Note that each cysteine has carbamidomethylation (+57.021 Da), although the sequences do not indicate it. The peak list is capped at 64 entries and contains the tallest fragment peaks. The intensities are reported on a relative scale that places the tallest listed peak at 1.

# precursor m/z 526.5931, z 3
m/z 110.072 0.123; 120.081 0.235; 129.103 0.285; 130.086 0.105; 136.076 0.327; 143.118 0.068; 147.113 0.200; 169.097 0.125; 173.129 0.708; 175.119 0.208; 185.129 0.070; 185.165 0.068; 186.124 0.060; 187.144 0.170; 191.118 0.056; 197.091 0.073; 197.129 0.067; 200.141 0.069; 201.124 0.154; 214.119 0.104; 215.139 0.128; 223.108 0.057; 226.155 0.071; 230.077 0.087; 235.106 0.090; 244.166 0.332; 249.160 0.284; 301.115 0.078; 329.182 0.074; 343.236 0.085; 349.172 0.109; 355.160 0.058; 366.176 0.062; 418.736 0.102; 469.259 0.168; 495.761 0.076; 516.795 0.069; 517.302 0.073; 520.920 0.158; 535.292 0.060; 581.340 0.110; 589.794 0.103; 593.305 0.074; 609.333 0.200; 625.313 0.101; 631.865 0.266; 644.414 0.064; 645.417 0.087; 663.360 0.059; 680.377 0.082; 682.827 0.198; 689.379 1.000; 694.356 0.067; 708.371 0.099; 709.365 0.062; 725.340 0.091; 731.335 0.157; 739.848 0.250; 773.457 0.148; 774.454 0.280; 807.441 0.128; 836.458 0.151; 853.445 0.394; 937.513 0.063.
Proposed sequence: VNDATSHPFFLSDK (almost certain)
Mods: none
Calculated monoisotopic mass: 1576.7522 Da
Precursor error: +3.4 ppm
Share of listed intensity explained: 29%
Observed mass: 1576.757 Da
Stretches of unproven order: T5-S6, P8-L11, S12-D13
Labelled peaks:
m/z 110.072 0.123 "imm(H)"; 120.081 0.235 "imm(F)"; 129.103 0.285 "y1-H2O"; 130.086 0.105 "y1-NH3"; 136.076 0.327 "n/a"; 143.118 0.068 "n/a"; 147.113 0.200 "y1"; 169.097 0.125 "n/a"; 173.129 0.708 "n/a"; 175.119 0.208 "n/a"; 185.129 0.070 "n/a"; 185.165 0.068 "n/a"; 186.124 0.060 "a2"; 187.144 0.170 "n/a"; 191.118 0.056 "n/a"; 197.091 0.073 "b2-NH3"; 197.129 0.067 "n/a"; 200.141 0.069 "n/a"; 201.124 0.154 "n/a"; 214.119 0.104 "b2"; 215.139 0.128 "n/a"; 223.108 0.057 "n/a"; 226.155 0.071 "n/a"; 230.077 0.087 "n/a"; 235.106 0.090 "n/a"; 244.166 0.332 "n/a"; 249.160 0.284 "n/a"; 301.115 0.078 "internal NDA"; 329.182 0.074 "n/a"; 343.236 0.085 "n/a"; 349.172 0.109 "y3"; 355.160 0.058 "n/a"; 366.176 0.062 "n/a"; 418.736 0.102 "n/a"; 469.259 0.168 "n/a"; 495.761 0.076 "y8++"; 516.795 0.069 "n/a"; 517.302 0.073 "n/a"; 520.920 0.158 "parent-NH3+++"; 535.292 0.060 "n/a"; 581.340 0.110 "n/a"; 589.794 0.103 "y10++"; 593.305 0.074 "n/a"; 609.333 0.200 "n/a"; 625.313 0.101 "y11++"; 631.865 0.266 "n/a"; 644.414 0.064 "n/a"; 645.417 0.087 "n/a"; 663.360 0.059 "n/a"; 680.377 0.082 "n/a"; 682.827 0.198 "y12++"; 689.379 1.000 "n/a"; 694.356 0.067 "n/a"; 708.371 0.099 "n/a"; 709.365 0.062 "n/a"; 725.340 0.091 "n/a"; 731.335 0.157 "y13-NH3++"; 739.848 0.250 "y13++"; 773.457 0.148 "n/a"; 774.454 0.280 "n/a"; 807.441 0.128 "n/a"; 836.458 0.151 "n/a"; 853.445 0.394 "y7"; 937.513 0.063 "n/a".

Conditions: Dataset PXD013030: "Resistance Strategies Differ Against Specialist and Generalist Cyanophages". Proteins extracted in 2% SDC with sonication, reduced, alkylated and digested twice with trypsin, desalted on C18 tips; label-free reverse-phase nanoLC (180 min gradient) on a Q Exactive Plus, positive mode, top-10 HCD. Recorded for this sample: organism: Synechococcus; treatment: cyanophage infection. Digested with trypsin. Precursors were fragmented using HCD.